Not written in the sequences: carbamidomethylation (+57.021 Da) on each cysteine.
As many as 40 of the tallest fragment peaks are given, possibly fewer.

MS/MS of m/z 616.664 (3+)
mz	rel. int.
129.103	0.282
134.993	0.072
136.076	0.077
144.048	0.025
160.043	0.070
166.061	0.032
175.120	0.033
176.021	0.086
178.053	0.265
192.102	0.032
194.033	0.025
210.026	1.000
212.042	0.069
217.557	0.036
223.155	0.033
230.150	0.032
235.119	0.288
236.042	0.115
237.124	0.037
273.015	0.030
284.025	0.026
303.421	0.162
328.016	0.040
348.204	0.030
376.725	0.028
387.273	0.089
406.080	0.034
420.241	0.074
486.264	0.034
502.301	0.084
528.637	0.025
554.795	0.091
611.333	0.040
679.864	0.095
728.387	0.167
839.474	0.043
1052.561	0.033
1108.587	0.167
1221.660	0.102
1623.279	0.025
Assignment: YTKPHIGPDSHLDLVR, 0.99
PTMs: none | Calculated mass: 1846.9690 Da | Intensity explained: 29% | Cleavages seen: 9 of 15 | Species: Drosophila virilis | Neutral mass: 1846.970 Da | Residues whose order the peaks leave open: Y1-K3, G7-D9, H11-L12, L14-V15
Peak assignments: Y immonium = 136.076; y_1 = 175.120; a_2 = 237.124; internal PHI = 348.204; y_6^2 = 376.725; y_3 = 387.273; y_7^2 = 420.241; y_4 = 502.301; y_10^2 = 554.795; y_11^2 = 611.333; y_12^2 = 679.864; y_13^2 = 728.387; y_7 = 839.474; y_10 = 1108.587; y_11 = 1221.660

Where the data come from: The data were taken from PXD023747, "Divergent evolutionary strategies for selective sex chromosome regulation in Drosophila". Species: Drosophila virilis. The sample: treatment: FLAG-only control pull-down; extract: anti-FLAG affinity purification, on-bead tryptic digest. For digestion, trypsin was used. MS instrument: Q Exactive HF | fragmentation: HCD.